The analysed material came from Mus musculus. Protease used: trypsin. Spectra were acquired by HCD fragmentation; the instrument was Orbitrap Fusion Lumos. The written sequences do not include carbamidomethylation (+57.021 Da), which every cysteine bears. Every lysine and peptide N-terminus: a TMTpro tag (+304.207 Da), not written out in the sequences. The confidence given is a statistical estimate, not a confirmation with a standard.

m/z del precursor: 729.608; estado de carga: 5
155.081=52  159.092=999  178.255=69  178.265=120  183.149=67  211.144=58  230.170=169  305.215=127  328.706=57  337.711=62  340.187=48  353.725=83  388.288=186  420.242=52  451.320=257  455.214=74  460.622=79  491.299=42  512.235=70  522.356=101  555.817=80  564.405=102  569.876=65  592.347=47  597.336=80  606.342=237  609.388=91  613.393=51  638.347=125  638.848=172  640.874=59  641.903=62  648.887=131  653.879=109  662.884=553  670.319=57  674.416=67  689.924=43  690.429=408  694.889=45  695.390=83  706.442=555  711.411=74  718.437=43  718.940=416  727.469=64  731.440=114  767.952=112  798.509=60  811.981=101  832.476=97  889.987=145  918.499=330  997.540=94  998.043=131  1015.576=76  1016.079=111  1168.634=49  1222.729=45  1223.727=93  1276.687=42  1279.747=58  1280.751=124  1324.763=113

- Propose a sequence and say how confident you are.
  1) DKEETLPLEDGWWGPGSKPSAK, probability 99%

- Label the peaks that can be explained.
  155.081: int GP; 159.092: Imm-W; 183.149: int LP-CO; 211.144: int LP; 305.215: tag ion; 340.187: int PLE; 353.725: y4²⁺; 420.242: b1; 451.320: y1; 455.214: int PLED; 460.622: y8³⁺; 491.299: b3²⁺; 512.235: int PLEDG; 522.356: y2; 555.817: b4²⁺; 569.876: y5²⁺; 597.336: b5-H2O²⁺; 606.342: b5²⁺; 609.388: y3; 613.393: y6²⁺; 641.903: y7²⁺; 653.879: b6-H2O²⁺; 662.884: b6²⁺; 674.416: int PGSK; 690.429: y8²⁺; 706.442: y4; 711.411: b7²⁺; 718.940: y9²⁺; 767.952: b8²⁺; 811.981: y10²⁺; 832.476: b9²⁺; 889.987: b10²⁺; 918.499: b11²⁺; 1324.763: b6

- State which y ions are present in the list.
  y1, y2, y3, y4, y5, y6, y7, y8, y9 and y10.

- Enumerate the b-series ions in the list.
  b1, b3, b4, b5, b6, b7, b8, b9, b10 and b11.

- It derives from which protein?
  Epoxide hydrolase 1 (Ephx1, Q9D379), residues 22 to 43.